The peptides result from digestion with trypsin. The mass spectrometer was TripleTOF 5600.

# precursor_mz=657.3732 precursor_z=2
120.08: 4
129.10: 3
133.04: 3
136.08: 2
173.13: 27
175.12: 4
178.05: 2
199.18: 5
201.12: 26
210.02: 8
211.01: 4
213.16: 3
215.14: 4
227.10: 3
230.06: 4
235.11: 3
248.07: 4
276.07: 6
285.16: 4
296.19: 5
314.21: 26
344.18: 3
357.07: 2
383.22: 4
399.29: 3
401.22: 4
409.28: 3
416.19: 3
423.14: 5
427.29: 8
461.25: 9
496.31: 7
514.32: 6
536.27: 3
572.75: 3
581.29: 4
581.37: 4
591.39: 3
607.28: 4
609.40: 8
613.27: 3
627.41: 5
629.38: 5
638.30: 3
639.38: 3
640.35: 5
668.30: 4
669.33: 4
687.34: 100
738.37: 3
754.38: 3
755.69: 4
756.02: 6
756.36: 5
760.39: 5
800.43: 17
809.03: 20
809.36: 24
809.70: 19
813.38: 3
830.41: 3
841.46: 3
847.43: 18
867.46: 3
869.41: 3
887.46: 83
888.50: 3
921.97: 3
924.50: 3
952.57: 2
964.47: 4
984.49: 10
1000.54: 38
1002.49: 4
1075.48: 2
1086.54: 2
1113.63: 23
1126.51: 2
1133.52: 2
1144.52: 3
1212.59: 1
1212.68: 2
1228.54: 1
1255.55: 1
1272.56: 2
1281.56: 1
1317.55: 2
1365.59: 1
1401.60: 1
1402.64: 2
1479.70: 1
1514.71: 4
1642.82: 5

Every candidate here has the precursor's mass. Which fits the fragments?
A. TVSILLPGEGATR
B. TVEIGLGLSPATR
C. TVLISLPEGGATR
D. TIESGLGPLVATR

Option C, TVLISLPEGGATR.

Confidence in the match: high
Peak annotations: a2 173.13, y1 175.12, b2 201.12, internal VL 213.16, internal PE 227.10, b3-H2O 296.19, b3 314.21, y7++ 344.18, b4-H2O 409.28, b4 427.29, y5 461.25, b5-H2O 496.31, b5 514.32, b6-H2O 609.40, b6 627.41, y7-H2O 669.33, y7 687.34, y8 800.43, y9 887.46, y10 1000.54, y11 1113.63, y12 1212.68